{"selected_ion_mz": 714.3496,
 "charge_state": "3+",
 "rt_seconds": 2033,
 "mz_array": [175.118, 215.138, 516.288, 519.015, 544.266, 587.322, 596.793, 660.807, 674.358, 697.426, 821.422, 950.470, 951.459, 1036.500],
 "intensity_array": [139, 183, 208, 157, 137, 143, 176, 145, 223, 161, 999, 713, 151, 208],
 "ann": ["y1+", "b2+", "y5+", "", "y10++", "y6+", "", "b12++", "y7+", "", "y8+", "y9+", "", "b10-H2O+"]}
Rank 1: LTGQHETSSIHEFSAGVANR
Assignment confidence: very likely
Modified residues: none | Molecular formula: C90H141N29O32 | Matched intensity: 83% | Observed mass: 2140.027 Da | Order not fixed by the main ion series: L1-T2, G3-I10, G16-N19

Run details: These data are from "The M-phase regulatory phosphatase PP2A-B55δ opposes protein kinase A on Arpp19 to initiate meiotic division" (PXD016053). The sample under study is from Xenopus laevis. The digest was prepared with trypsin. The measurements were made on Q Exactive Plus.